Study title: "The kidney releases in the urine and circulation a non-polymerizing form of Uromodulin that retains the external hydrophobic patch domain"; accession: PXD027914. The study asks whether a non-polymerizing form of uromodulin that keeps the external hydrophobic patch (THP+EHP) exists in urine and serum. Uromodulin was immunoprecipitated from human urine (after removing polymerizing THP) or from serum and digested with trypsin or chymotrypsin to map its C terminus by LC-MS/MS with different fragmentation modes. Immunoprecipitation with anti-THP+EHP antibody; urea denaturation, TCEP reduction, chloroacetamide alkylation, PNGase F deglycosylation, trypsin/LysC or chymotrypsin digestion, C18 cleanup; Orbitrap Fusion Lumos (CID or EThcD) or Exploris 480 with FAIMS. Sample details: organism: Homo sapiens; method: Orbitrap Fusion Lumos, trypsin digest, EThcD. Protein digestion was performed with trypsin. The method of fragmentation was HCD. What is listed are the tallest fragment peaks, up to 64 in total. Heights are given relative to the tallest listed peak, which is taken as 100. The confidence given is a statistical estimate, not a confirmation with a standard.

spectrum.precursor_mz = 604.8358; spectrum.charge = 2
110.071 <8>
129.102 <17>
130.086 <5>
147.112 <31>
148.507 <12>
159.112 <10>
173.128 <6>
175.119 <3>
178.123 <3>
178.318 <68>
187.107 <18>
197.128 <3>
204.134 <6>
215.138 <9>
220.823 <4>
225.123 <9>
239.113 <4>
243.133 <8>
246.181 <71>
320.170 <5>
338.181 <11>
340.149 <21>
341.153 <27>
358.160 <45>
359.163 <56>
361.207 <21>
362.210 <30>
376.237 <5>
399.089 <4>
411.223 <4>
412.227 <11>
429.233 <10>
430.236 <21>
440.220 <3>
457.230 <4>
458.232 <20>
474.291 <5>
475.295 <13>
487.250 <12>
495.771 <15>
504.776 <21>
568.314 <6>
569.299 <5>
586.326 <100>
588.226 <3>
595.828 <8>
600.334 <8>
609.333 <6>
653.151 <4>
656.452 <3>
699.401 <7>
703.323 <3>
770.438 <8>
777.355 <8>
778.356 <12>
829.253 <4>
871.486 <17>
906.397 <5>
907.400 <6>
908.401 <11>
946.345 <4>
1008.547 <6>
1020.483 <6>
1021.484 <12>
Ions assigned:
147.112,y1 +K
204.134,y2 +G
487.250,y5 +GPE
600.334,y6 +I
699.401,y7 +V
770.438,y8 +A
871.486,y9 +T
1008.547,y10 +H
504.776,y10++
338.181,b3 +SLH
609.333,b6 +TAV
129.102,y1-H2O
130.086,y1-NH3
187.107,y2-NH3
495.771,y10-H2O++
320.170,b3-H2O
173.128,a2
595.828,parent-H2O++
110.071,Imm-H
Best candidate: SLHTAVIGPEGK
How sure: firm
Modifications: none
Bonds covered: 8 of 11
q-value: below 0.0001
Neutral mass: 1207.657 Da